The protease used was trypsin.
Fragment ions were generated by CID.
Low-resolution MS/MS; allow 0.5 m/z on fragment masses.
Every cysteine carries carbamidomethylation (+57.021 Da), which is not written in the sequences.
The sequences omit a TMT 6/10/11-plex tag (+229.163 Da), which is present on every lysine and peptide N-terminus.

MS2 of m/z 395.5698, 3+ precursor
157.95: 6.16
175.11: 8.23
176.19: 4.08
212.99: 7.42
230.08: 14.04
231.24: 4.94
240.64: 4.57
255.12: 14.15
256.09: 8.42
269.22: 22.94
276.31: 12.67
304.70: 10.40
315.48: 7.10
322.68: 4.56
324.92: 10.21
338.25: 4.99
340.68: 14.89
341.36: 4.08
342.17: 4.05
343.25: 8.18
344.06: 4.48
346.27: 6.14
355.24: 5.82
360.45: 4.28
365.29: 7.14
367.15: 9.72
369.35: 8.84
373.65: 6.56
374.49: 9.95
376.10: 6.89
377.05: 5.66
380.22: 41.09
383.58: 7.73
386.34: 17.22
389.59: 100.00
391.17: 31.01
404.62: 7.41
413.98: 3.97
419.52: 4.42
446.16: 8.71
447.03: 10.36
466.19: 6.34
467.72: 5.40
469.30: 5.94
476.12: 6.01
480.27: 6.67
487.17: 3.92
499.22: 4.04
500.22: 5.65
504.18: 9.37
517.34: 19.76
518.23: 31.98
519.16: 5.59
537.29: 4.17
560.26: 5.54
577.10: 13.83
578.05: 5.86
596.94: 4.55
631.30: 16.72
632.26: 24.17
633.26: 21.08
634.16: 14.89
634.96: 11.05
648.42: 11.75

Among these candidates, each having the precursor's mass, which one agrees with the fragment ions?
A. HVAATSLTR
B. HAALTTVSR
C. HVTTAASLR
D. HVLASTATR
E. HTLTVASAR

Candidate A.

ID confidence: 99%
Explained peaks: 269.22 b3++, 276.31 y2+, 648.42 y6+, 304.70 b4++, 324.92 y6++, 367.15 b1+, 175.11 y1+, 537.29 b3+